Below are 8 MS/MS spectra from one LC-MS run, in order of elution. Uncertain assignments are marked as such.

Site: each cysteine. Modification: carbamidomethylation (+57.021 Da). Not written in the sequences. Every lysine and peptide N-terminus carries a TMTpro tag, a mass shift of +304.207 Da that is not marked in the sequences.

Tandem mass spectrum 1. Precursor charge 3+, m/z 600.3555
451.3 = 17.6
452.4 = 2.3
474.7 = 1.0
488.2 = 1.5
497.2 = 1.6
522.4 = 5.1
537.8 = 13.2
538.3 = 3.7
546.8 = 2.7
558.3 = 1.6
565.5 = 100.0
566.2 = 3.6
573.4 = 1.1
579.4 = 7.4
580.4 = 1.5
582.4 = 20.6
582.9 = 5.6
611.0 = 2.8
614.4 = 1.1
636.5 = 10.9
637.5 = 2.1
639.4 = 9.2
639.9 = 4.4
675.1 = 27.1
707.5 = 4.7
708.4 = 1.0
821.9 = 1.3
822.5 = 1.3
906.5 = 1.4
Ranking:
1. ISTGGSVSVAGGAK - secure
Fragment matches: 451.3 = y1+ | 452.4 = y1+ isotope | 522.4 = y2+ | 537.8 = b9-H2O++ | 546.8 = b9++ | 579.4 = y3+ | 580.4 = y3+ isotope | 582.4 = b10++ | 611.0 = b11++ | 636.5 = y4+ | 637.5 = y4+ isotope | 675.1 = b13++ | 707.5 = y5+ | 708.4 = y5+ isotope | 906.5 = b7+

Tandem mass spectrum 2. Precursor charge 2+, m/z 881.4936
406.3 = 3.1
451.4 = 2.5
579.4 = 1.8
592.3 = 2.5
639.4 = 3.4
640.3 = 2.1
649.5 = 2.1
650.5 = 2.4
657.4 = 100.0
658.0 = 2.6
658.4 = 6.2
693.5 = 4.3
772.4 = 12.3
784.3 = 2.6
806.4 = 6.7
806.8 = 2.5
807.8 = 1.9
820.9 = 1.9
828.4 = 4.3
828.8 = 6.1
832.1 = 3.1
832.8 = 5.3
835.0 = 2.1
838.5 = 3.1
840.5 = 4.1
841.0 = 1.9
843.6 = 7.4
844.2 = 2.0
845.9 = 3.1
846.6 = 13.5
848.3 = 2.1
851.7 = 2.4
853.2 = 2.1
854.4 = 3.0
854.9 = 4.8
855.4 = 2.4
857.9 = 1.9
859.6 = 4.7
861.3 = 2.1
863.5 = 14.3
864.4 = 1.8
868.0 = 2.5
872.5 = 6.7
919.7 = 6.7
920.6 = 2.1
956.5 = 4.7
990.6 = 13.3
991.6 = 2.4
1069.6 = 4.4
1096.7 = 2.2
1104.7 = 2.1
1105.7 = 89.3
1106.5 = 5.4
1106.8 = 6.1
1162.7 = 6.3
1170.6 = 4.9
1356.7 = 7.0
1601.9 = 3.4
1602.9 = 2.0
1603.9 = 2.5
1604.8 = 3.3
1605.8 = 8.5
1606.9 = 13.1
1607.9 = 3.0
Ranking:
1. TWTLLADGPAGTVR - secure
Fragment matches: 406.3 = b1+ | 592.3 = b2+ | 639.4 = y7-H2O+ | 657.4 = y7+ | 693.5 = b3+ | 772.4 = y8+ | 806.4 = b4+ | 843.6 = y9+ | 919.7 = b5+ | 920.6 = b5+ isotope | 956.5 = y10+ | 990.6 = b6+ | 991.6 = b6+ isotope | 1069.6 = y11+ | 1105.7 = b7+ | 1162.7 = b8+ | 1170.6 = y12+ | 1356.7 = y13+

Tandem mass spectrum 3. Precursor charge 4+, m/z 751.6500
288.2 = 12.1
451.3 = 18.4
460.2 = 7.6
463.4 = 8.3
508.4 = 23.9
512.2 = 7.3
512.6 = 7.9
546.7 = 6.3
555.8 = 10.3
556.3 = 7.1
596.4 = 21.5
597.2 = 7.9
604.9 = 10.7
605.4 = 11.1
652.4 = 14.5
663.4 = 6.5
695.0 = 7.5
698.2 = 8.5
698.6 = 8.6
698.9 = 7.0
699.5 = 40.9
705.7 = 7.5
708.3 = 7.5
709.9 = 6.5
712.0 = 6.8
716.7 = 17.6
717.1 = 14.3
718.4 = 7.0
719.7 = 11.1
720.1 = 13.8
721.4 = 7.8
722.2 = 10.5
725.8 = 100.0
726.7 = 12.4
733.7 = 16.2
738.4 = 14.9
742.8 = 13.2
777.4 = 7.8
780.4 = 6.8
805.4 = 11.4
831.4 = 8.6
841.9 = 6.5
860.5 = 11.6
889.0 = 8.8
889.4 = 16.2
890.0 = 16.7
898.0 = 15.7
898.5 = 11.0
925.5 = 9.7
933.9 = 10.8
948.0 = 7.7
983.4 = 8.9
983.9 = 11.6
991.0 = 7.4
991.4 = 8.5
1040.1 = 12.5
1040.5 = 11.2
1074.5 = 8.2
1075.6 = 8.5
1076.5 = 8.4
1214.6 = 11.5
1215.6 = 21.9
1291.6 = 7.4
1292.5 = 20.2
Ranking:
1. AVN[Deamidated]GVNYSVDAGETLAVLGESGSGK - favoured
2. AVNGVN[Deamidated]YSVDAGETLAVLGESGSGK - outside chance
Fragment matches (first sequence): 451.3 = y1+ | 463.4 = y7++ | 508.4 = y2+ | 604.9 = y10++ | 652.4 = y4+ | 712.0 = y12++ | 721.4 = y5-H2O+ | 805.4 = y14++ | 841.9 = b14++ | 860.5 = b6+ | 898.0 = y16++ | 925.5 = y7+ | 933.9 = b16++ | 948.0 = y17++ | 983.9 = b17++ | 991.4 = y18++ | 1040.1 = b18++

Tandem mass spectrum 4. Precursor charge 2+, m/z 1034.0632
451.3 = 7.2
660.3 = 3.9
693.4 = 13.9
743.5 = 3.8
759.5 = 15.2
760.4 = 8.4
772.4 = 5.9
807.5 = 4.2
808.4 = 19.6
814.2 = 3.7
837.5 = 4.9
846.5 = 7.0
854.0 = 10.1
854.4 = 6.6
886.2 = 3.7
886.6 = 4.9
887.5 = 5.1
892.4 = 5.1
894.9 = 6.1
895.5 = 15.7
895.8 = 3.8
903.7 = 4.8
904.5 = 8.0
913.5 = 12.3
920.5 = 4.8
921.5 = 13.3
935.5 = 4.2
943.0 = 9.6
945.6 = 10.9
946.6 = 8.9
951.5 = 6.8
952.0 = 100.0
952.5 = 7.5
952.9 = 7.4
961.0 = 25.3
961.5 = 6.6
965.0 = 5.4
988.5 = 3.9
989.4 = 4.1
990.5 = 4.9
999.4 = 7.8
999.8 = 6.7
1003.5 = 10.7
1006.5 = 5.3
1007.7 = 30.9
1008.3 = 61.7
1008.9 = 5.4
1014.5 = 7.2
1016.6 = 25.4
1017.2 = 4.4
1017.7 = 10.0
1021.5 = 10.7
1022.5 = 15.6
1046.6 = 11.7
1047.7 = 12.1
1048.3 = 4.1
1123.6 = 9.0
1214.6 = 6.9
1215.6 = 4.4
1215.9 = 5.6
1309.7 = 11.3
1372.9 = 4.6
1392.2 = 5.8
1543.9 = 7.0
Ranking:
1. LELVGETPAGTGIYTIE - favoured
Fragment matches: 660.3 = b3+ | 759.5 = b4+ | 760.4 = b4+ isotope | 945.6 = b6+ | 1003.5 = y10-H2O+ | 1021.5 = y10+ | 1046.6 = b7+ | 1214.6 = b9+ | 1215.6 = b9+ isotope | 1372.9 = b11+

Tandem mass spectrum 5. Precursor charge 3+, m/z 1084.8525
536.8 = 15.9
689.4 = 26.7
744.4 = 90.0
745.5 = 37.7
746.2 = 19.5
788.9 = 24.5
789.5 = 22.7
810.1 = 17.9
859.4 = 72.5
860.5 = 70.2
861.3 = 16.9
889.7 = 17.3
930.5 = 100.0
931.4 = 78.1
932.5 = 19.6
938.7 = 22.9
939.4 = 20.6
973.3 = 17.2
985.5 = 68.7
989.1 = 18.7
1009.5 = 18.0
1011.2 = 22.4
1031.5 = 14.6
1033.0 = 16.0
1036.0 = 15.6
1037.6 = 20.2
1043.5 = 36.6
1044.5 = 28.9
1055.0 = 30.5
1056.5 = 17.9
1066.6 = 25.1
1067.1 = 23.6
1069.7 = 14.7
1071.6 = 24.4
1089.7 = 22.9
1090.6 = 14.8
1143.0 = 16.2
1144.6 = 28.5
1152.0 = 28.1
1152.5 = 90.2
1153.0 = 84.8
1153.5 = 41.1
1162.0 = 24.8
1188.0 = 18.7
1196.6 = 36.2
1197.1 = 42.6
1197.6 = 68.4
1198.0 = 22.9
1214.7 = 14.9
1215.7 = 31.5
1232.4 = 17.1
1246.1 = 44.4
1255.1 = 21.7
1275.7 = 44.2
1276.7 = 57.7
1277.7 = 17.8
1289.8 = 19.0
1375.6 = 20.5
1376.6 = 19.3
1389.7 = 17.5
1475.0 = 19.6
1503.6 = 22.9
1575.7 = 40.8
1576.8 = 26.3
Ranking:
1. DGVIEASLWNWGN[Deamidated]GACATIADPNSAAER picked at isotope +2 - probable
Fragment matches: 689.4 = b4+ | 744.4 = y7+ | 745.5 = y7+ isotope | 810.1 = y16++ | 859.4 = y8+ | 930.5 = y9+ | 938.7 = b15++ | 1009.5 = b16-H2O++ | 1043.5 = y10+ | 1044.5 = y10+ isotope | 1071.6 = b8-H2O+ | 1089.7 = b8+ | 1090.6 = b8+ isotope | 1144.6 = y11+ | 1152.0 = b19-H2O++ | 1197.1 = b20++ | 1215.7 = y12+ | 1275.7 = b9+ | 1375.6 = y13+ | 1376.6 = y13+ isotope | 1389.7 = b10+ | 1503.6 = y15+ | 1575.7 = b11+ | 1576.8 = b11+ isotope

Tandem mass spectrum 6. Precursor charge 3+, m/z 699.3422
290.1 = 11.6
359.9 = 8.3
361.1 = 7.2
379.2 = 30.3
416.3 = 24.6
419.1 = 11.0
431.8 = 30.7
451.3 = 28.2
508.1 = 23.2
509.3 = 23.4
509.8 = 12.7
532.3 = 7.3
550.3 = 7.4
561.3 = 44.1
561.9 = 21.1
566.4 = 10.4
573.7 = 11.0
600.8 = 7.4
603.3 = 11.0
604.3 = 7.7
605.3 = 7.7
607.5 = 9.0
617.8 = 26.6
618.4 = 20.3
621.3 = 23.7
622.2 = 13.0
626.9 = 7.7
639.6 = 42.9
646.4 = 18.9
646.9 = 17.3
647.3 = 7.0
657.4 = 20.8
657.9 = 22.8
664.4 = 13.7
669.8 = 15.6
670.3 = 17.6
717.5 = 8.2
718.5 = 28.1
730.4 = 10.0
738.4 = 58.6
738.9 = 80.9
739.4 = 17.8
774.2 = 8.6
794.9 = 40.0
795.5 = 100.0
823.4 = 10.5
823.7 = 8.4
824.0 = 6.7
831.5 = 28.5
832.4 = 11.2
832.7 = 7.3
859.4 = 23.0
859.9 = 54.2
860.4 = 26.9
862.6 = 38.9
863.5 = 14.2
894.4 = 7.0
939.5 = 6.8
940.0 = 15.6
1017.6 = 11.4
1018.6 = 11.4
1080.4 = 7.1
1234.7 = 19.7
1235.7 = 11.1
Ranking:
1. GDQILWNCLALECEA - probable
Fragment matches: 379.2 = y3+ | 508.1 = y4+ | 566.4 = b7++ | 603.3 = y5-H2O+ | 605.3 = b3+ | 621.3 = y5+ | 646.4 = b8++ | 718.5 = b4+ | 738.4 = b10++ | 794.9 = b11++ | 831.5 = b5+ | 832.4 = b5+ isotope | 859.9 = b12++ | 939.5 = b13++ | 1017.6 = b6+

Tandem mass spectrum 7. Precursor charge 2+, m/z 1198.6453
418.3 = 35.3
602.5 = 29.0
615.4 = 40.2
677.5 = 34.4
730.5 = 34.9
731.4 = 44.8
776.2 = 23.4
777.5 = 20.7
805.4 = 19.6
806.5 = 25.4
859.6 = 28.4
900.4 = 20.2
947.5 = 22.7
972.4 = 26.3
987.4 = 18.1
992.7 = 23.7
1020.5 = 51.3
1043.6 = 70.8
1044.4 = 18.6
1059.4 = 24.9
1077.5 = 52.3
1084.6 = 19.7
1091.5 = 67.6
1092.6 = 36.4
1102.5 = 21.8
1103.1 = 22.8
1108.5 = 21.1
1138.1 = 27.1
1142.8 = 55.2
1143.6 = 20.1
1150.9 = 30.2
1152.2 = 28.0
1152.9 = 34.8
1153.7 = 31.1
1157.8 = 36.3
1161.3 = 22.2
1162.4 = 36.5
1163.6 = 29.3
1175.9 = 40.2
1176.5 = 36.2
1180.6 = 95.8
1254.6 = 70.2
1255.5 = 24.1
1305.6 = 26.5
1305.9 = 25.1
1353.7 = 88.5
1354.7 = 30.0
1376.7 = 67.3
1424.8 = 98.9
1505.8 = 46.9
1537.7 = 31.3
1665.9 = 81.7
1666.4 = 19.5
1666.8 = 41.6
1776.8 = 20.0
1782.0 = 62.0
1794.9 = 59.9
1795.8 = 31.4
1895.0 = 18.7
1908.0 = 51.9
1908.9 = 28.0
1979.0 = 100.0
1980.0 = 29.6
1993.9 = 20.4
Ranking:
1. LALECEAYVAIEDIVIDR - probable
Fragment matches: 418.3 = b1+ | 602.5 = b3+ | 615.4 = y5+ | 730.5 = y6+ | 731.4 = b4+ | 859.6 = y7+ | 972.4 = y8+ | 1020.5 = b6+ | 1043.6 = y9+ | 1091.5 = b7+ | 1092.6 = b7+ isotope | 1142.8 = y10+ | 1143.6 = y10+ isotope | 1254.6 = b8+ | 1255.5 = b8+ isotope | 1305.6 = y11+ | 1353.7 = b9+ | 1354.7 = b9+ isotope | 1376.7 = y12+ | 1424.8 = b10+ | 1505.8 = y13+ | 1537.7 = b11+ | 1665.9 = y14+ | 1776.8 = y15-H2O+ | 1782.0 = b13+ | 1794.9 = y15+ | 1795.8 = y15+ isotope | 1895.0 = b14+ | 1908.0 = y16+ | 1908.9 = y16+ isotope | 1979.0 = y17+ | 1980.0 = y17+ isotope | 1993.9 = b15+

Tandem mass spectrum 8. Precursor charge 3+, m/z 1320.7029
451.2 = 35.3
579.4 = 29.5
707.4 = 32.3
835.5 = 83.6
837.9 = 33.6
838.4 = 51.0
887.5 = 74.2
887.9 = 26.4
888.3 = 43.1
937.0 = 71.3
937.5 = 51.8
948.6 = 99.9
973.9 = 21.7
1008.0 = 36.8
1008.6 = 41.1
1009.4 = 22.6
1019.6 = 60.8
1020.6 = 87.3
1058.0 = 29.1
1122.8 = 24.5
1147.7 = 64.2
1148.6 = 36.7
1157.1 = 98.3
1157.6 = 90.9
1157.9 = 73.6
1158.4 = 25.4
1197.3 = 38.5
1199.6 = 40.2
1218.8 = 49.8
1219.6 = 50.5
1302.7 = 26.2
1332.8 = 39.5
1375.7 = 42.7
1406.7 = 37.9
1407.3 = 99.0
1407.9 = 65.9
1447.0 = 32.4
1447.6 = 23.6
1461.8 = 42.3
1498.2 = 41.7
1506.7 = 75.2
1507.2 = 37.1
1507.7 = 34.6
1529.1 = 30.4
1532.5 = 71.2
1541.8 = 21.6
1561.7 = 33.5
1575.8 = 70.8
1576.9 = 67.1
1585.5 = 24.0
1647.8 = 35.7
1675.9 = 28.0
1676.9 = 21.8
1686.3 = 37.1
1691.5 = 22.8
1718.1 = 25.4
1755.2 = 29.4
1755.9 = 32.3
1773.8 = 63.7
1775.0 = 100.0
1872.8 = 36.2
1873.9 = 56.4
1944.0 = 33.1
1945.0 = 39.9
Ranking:
1. AVDPEDTETLADLVVAAVQAANENAQALQQQK picked at isotope +1 - probable
2. AVDPEDTETLADLVVAAVQAAN[Deamidated]ENAQALQQQK - outside chance
A deamidated peptide is hard to tell from a heavier isotope of the unmodified one.
Fragment matches (first sequence): 451.2 = y1+ | 579.4 = y2+ | 707.4 = y3+ | 835.5 = y4+ | 948.6 = y5+ | 1008.0 = b17++ | 1019.6 = y6+ | 1058.0 = b18++ | 1147.7 = y7+ | 1148.6 = y7+ isotope | 1157.1 = b20++ | 1199.6 = y20++ | 1218.8 = y8+ | 1332.8 = y9+ | 1375.7 = b10+ | 1406.7 = b25++ | 1461.8 = y10+ | 1506.7 = b27++ | 1561.7 = b12+ | 1575.8 = y11+ | 1576.9 = y11+ isotope | 1718.1 = y13+ | 1755.2 = b31++ | 1755.9 = b14-H2O+ | 1872.8 = b15+ | 1944.0 = b16+

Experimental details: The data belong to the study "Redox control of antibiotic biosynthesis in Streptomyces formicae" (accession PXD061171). The sample was sourced from Streptomyces formicae. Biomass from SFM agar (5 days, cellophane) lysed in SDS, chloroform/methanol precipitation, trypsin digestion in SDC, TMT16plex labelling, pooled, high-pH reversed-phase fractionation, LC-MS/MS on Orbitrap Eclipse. Conditions of this sample: material: whole-cell biomass; medium: SFM agar; time: 5 days growth. Digestion protease: trypsin. Mass spectrometer: Orbitrap Eclipse. Fragmentation method: CID. Low-resolution MS/MS; allow 0.5 m/z on fragment masses.